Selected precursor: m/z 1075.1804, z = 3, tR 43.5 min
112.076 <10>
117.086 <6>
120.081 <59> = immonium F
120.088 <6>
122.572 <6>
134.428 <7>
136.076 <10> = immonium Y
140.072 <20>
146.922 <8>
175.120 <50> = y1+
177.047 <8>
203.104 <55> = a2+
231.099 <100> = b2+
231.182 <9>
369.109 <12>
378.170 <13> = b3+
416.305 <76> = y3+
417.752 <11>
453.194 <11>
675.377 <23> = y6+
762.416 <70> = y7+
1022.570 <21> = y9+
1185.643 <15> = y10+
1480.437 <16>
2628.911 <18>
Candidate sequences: {"TEFSTQEEEQLRAQGSTDYFLSSGDKIR at M+1": "40%", "TEFSTQEEEQLRAQ[+0.9840]GSTDYFLSSGDKIR": "15%", "TEFSTQ[+0.9840]EEEQLRAQGSTDYFLSSGDKIR": "15%", "TEFSTQEEEQ[+0.9840]LRAQGSTDYFLSSGDKIR": "15%"}
From protein: Phytanoyl-CoA dioxygenase domain-containing protein 1 (PHYHD1, Q5SRE7)
Residues: 51-78
Protein's organism: Homo sapiens
Observed mass: 3222.519 Da (M+1 peak)

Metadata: Sampled organism(s): Homo sapiens. The protease used was trypsin. Fragmentation method: HCD.